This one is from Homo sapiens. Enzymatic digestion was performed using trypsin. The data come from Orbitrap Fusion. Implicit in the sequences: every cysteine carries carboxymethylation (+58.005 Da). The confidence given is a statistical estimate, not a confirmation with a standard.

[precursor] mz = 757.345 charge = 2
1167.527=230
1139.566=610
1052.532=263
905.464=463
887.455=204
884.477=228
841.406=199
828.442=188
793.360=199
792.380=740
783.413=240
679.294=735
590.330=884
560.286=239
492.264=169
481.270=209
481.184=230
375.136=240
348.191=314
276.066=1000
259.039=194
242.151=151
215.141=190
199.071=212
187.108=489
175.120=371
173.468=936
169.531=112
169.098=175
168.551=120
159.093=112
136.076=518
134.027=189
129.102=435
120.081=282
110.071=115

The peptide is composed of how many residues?
Peptide length = 14 residues.

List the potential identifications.
CNVSFLLSEDGSGK - very strong

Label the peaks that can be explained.
mz,ion
120.081,imm. F
129.102,y1-H2O
134.027,a1
187.108,y2-NH3
259.039,b2-NH3
276.066,b2
348.191,y4
375.136,b3
679.294,y7
792.380,y8
887.455,y9-H2O
905.464,y9
1052.532,y10
1139.566,y11

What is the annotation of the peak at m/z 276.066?
The signal at m/z 276.066 is annotated b2: the first 2 residues (CN), charge 1+.

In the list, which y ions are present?
y4, y7, y8, y9, y10 and y11.

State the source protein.
Hexokinase-1 (HK1, P19367), residues 886 to 899.